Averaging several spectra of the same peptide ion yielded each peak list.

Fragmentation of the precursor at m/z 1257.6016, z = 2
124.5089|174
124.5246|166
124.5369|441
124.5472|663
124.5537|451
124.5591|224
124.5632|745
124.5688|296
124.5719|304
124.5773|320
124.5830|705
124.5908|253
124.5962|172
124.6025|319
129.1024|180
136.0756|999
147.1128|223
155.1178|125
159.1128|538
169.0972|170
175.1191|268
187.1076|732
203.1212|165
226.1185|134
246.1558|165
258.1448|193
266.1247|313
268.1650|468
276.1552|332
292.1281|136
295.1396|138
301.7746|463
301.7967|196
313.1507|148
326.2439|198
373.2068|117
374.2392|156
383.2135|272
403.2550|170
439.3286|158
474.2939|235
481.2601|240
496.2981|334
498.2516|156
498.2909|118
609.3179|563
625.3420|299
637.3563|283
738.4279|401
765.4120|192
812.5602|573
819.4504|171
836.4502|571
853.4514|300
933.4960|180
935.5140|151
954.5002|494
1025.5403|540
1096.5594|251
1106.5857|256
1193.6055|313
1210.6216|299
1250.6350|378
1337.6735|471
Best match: VMIHQPLGGY[Phospho]QGQATDIEIHAR
Confidence: 98%
Modified residues: phosphorylation on Y10
Chemical formula: C106H169N32O35PS
Calculated monoisotopic mass: 2513.1886 Da
Matched intensity: 31%
Bonds covered: 14 of 21
Protein match: ATP-dependent Clp protease proteolytic subunit (clpP, P0A6G7)
Species: Escherichia coli
Residues the ladder does not order: V1-H4, P6-L7, Y10-Q11, G12-Q13
Interpreted peaks: y1+ (175.1191); y2+ (246.1558); y3+ (383.2135); y4+ (496.2981); y5+ (625.3420); y6+ (738.4279); y7+ (853.4514); y8+ (954.5002); y9+ (1025.5403); y11+ (1210.6216); b4+ (481.2601); b5+ (609.3179); b7+ (819.4504); b9+ (933.4960); a2+ (203.1212); int PLG (268.1650); immonium Y (136.0756)

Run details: Origin (species): Escherichia coli. Spectra were acquired by HCD fragmentation.